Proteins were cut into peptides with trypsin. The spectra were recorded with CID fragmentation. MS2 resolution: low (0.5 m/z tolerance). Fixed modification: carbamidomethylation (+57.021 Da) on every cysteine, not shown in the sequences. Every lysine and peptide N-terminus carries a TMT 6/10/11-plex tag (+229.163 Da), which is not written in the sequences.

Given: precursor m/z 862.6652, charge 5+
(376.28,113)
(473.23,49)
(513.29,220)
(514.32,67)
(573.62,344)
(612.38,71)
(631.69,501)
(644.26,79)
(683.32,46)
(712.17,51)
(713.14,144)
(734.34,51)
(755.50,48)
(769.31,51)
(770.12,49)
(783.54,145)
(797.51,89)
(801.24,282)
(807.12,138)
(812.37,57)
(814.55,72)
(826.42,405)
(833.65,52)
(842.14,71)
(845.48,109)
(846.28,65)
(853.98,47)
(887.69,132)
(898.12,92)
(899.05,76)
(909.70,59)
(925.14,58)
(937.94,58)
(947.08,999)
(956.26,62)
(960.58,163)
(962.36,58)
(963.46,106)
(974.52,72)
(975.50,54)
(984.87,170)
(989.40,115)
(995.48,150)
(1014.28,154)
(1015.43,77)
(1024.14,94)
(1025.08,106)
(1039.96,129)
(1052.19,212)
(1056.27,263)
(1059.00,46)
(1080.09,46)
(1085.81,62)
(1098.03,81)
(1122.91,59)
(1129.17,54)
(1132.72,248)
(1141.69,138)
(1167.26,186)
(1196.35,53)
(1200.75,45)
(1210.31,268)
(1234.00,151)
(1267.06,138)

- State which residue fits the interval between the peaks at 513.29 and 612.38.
  Gap: 99.09 | Match: valine (V) | Residue mass: 99.07

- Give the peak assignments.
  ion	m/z
y1	376.28
b2	473.23
y2	513.29
y2 iso1	514.32
b6^2	573.62
y3	612.38
y16^3	631.69
y4	683.32
b17^3	807.12
y5	812.37
b10^2	826.42
y15^2	898.12
b13^2	974.52
b14^2	1024.14
y7	1056.27
b15^2	1098.03

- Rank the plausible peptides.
  * QDSKLDYDNIPTVVFSHPPIGTVGLTEDEAVHK, 0.99

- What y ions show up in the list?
  y1, y2, y3, y4, y5, y7, y15 and y16.